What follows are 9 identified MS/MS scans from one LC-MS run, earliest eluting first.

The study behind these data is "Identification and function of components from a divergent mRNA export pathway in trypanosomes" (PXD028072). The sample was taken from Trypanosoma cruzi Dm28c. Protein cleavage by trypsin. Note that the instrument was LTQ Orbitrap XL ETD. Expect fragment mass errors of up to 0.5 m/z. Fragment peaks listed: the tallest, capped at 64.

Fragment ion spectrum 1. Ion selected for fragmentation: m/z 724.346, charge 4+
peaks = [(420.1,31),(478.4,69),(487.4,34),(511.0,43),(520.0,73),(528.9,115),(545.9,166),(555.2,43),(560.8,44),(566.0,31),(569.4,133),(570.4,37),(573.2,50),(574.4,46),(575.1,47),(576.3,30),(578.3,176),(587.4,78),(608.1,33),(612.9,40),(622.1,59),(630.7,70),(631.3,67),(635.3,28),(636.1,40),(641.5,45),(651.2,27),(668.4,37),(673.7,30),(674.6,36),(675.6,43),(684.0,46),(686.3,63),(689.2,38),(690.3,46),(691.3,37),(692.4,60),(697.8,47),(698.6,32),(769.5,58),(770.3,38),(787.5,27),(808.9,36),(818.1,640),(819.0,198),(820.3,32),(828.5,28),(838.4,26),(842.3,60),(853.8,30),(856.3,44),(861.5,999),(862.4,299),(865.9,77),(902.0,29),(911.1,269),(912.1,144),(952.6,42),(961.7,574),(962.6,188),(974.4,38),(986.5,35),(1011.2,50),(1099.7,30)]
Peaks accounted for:
m/z 818.1: y16++
m/z 545.9: y16+++
m/z 861.5: y17++
m/z 911.1: y18++
m/z 961.7: y19++
m/z 573.2: b5+
m/z 686.3: b6+
m/z 787.5: b7+
m/z 528.9: b10-H2O++
m/z 578.3: b11-H2O++
First choice: GHTNYITSVTVSPDGSLC(cam)ASSDKDGVAR (confidence 90%)
Modified residues: carbamidomethylation on C18
Calculated monoisotopic mass: 2893.3512 Da
Intensity explained: 50%
Bonds covered: 7 of 27
Neutral mass: 2893.355 Da

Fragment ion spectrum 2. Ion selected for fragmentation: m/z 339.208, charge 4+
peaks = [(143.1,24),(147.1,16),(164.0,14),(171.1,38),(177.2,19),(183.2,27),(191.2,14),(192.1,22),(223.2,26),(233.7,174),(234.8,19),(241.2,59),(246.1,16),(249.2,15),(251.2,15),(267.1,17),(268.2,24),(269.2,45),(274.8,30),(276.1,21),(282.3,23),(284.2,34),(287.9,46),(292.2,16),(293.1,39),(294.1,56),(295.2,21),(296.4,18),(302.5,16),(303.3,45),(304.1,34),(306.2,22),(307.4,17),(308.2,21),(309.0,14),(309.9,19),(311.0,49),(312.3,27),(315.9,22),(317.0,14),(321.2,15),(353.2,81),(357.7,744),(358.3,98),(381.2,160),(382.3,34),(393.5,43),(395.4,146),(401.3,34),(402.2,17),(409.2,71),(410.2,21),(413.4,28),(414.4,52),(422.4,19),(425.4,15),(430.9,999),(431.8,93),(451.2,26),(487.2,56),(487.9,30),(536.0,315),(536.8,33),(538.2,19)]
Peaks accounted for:
m/z 430.9: y7++
m/z 536.0: y9++
m/z 357.7: y9+++
m/z 395.4: y10+++
m/z 171.1: b2+
m/z 284.2: b3+
m/z 381.2: b4+
m/z 353.2: a4+
m/z 382.3: b4+ isotope
First choice: LGLPIGQHLHIR (confidence 99%)
Modified residues: none
Calculated monoisotopic mass: 1352.8041 Da
Intensity explained: 59%
Bonds covered: 4 of 11
Neutral mass: 1352.803 Da

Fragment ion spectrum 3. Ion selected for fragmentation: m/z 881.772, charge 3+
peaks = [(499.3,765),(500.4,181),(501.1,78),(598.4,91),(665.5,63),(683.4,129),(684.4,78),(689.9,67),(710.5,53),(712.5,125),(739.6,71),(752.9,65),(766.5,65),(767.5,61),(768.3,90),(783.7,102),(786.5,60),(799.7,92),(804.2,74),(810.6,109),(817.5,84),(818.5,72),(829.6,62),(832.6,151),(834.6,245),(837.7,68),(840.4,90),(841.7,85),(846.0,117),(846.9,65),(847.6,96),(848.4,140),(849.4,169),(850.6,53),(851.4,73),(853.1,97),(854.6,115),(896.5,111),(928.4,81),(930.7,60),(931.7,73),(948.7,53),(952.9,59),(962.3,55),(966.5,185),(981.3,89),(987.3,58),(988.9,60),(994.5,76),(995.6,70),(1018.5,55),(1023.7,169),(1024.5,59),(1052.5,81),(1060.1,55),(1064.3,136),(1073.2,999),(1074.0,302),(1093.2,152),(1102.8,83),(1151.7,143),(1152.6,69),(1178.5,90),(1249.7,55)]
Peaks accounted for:
m/z 499.3: y4+
m/z 598.4: y5+
m/z 712.5: y7+
m/z 846.0: y19++
m/z 981.3: y23++
m/z 683.4: b10+
m/z 896.5: b13+
m/z 1052.5: b15+
m/z 1151.7: b16+
m/z 849.4: b24++
m/z 966.5: b26++
m/z 1023.7: b28++
m/z 1073.2: b29++
m/z 766.5: y8-NH3+
m/z 840.4: b24-H2O++
m/z 500.4: y4+ isotope
m/z 1152.6: b16+ isotope
First choice: AGAGGGAAGIGGVGVVGGGGGGGM(ox)YAGGVPINR (confidence 90%)
Modified residues: oxidation on M24
Calculated monoisotopic mass: 2642.2983 Da
Intensity explained: 47%
Bonds covered: 9 of 32
Neutral mass: 2642.294 Da

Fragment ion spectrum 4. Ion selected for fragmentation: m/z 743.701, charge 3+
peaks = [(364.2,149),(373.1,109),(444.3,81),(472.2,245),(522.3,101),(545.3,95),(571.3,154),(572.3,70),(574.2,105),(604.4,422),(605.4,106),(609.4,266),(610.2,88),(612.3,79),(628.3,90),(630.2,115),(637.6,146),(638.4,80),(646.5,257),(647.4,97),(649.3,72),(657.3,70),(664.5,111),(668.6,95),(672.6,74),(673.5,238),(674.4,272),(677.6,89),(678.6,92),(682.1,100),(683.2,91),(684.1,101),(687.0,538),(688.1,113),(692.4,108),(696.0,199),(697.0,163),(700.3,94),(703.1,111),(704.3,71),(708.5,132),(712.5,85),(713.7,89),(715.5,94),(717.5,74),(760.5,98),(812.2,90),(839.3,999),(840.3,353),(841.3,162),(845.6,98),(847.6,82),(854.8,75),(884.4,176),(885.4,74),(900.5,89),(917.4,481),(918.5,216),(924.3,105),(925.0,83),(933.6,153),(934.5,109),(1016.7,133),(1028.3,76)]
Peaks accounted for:
m/z 522.3: y4+
m/z 609.4: y5+
m/z 839.3: y7+
m/z 933.6: y17++
m/z 364.2: b3+
m/z 673.5: b6+
m/z 760.5: b7+
m/z 847.6: b8+
m/z 646.5: b12++
m/z 696.0: b13++
m/z 854.8: b16++
m/z 1028.3: b19++
m/z 687.0: b13-H2O++
m/z 610.2: y5+ isotope
m/z 840.3: y7+ isotope
First choice: LHIPIVSSPMDTVTESEM(ox)AR (confidence 99%)
Modified residues: oxidation on M18
Calculated monoisotopic mass: 2228.0817 Da
Intensity explained: 38%
Bonds covered: 9 of 19
Neutral mass: 2228.081 Da

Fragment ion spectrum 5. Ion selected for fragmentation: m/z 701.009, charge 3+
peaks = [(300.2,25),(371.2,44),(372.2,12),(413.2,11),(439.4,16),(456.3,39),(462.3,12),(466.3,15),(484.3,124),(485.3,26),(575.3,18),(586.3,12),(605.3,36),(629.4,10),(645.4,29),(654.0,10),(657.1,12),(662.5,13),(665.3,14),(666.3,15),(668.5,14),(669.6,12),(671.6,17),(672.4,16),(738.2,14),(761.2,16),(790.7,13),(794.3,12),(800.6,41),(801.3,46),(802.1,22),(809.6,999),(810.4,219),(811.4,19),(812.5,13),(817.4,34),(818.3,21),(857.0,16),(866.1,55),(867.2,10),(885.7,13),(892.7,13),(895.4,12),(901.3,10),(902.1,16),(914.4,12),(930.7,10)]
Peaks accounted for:
m/z 817.4: y7+
m/z 645.4: y11++
m/z 809.6: y14++
m/z 866.1: y15++
m/z 300.2: b3+
m/z 371.2: b4+
m/z 484.3: b5+
m/z 456.3: a5+
m/z 372.2: b4+ isotope
m/z 485.3: b5+ isotope
m/z 818.3: y7+ isotope
First choice: ADIALPC(cam)ATQNELELEDAK (confidence 90%)
Modified residues: carbamidomethylation on C7
Calculated monoisotopic mass: 2100.0045 Da
Intensity explained: 64%
Bonds covered: 5 of 18
Neutral mass: 2100.005 Da

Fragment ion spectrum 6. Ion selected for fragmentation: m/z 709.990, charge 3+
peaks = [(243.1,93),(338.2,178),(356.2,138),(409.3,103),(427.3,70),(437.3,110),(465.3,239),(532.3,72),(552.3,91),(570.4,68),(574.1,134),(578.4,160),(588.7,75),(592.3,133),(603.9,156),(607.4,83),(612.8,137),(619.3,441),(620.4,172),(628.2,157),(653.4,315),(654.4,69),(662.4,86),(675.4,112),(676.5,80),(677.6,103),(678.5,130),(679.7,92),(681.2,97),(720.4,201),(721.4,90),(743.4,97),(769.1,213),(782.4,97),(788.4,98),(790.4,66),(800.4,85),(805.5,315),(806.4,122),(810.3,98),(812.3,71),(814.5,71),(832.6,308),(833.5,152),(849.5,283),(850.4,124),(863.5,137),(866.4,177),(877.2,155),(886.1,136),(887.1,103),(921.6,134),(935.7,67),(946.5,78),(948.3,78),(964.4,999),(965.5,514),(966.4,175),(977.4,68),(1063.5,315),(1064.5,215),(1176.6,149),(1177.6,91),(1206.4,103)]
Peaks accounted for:
m/z 465.3: y4+
m/z 578.4: y5+
m/z 805.5: y7+
m/z 720.4: y13++
m/z 769.1: y14++
m/z 886.1: y16++
m/z 921.6: y17++
m/z 592.3: b7+
m/z 612.8: b13++
m/z 662.4: b14++
m/z 832.6: b17++
m/z 243.1: y2-H2O+
m/z 675.4: y6-NH3+
m/z 788.4: y7-NH3+
m/z 427.3: b6-H2O+
m/z 1206.4: b13-H2O+
m/z 603.9: b13-H2O++
m/z 653.4: b14-H2O++
m/z 806.4: y7+ isotope
First choice: SGAAASM(ox)PGMMDTVLNLGM(ox)NK (confidence 90%)
Modified residues: oxidation on M7 and oxidation on M19
Calculated monoisotopic mass: 2126.9469 Da
Intensity explained: 31%
Bonds covered: 8 of 20
Neutral mass: 2126.948 Da

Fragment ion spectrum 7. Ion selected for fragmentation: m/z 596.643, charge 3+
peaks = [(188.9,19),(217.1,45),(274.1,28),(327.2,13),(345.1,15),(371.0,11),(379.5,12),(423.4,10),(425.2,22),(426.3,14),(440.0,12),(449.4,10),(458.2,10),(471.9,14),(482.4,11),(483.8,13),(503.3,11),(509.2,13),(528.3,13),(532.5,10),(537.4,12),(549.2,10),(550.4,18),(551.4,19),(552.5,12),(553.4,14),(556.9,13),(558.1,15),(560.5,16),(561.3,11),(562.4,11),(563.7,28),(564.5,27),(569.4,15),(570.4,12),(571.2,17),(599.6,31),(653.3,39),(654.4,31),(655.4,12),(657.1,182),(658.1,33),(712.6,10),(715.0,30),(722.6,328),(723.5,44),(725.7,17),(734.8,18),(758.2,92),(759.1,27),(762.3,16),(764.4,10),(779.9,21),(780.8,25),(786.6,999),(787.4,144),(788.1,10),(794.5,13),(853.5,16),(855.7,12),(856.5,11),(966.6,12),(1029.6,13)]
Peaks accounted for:
m/z 563.7: y10++
m/z 599.6: y11++
m/z 657.1: y12++
m/z 722.6: y13++
m/z 758.2: y14++
m/z 786.6: y15++
m/z 217.1: b2+
m/z 274.1: b3+
First choice: SEGAMDAANLLKPMLAR (confidence 99%)
Modified residues: none
Calculated monoisotopic mass: 1786.9070 Da
Intensity explained: 63%
Bonds covered: 6 of 16
Neutral mass: 1786.907 Da

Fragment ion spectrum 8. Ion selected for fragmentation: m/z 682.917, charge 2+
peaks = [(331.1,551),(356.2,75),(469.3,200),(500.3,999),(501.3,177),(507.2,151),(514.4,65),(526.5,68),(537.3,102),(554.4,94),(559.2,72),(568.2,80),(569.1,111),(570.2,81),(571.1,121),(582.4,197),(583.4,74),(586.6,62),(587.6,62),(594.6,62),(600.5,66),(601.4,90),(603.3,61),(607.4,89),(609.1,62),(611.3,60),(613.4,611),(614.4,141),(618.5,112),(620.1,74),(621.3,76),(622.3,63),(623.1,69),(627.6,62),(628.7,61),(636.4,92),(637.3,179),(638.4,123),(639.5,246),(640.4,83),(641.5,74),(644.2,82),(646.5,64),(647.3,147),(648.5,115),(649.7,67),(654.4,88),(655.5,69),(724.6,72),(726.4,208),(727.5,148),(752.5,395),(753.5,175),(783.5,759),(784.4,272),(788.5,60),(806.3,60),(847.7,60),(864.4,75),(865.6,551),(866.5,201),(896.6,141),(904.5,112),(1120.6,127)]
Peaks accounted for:
m/z 500.3: y4+
m/z 613.4: y5+
m/z 726.4: y6+
m/z 783.5: y7+
m/z 896.6: y8+
m/z 356.2: b3+
m/z 469.3: b4+
m/z 582.4: b5+
m/z 639.5: b6+
m/z 752.5: b7+
m/z 865.6: b8+
m/z 847.7: b8-H2O+
m/z 554.4: a5+
m/z 724.6: a7+
m/z 501.3: y4+ isotope
m/z 583.4: b5+ isotope
m/z 614.4: y5+ isotope
m/z 640.4: b6+ isotope
m/z 753.5: b7+ isotope
m/z 784.4: y7+ isotope
m/z 866.5: b8+ isotope
First choice: LLELLGILPNNR (confidence 99%)
Modified residues: none
Calculated monoisotopic mass: 1363.8187 Da
Intensity explained: 58%
Bonds covered: 6 of 11
Neutral mass: 1363.819 Da

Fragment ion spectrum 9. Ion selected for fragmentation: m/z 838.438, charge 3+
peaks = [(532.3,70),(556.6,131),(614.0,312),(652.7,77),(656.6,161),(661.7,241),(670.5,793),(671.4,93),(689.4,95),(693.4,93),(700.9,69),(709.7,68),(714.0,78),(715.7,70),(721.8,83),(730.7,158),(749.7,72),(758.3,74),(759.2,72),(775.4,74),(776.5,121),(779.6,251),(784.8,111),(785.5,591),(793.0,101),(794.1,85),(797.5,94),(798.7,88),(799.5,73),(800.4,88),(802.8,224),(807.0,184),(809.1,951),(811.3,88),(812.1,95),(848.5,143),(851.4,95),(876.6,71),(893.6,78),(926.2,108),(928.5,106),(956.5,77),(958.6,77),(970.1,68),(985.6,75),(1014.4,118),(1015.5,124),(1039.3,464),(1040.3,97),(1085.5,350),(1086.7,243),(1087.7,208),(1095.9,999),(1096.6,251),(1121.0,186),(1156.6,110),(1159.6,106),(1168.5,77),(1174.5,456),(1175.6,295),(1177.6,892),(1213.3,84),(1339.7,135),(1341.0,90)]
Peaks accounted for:
m/z 1174.5: y11+
m/z 928.5: b8+
m/z 614.0: b11++
m/z 1339.7: b12+
m/z 670.5: b12++
m/z 812.1: b15++
m/z 926.2: b17++
m/z 1039.3: b19++
m/z 1095.9: b20++
m/z 1175.6: y11+ isotope
First choice: IEKELDTVINAIPGEIDPELYAA (confidence 90%)
Modified residues: none
Calculated monoisotopic mass: 2512.2949 Da
Intensity explained: 31%
Bonds covered: 7 of 22
Neutral mass: 2512.292 Da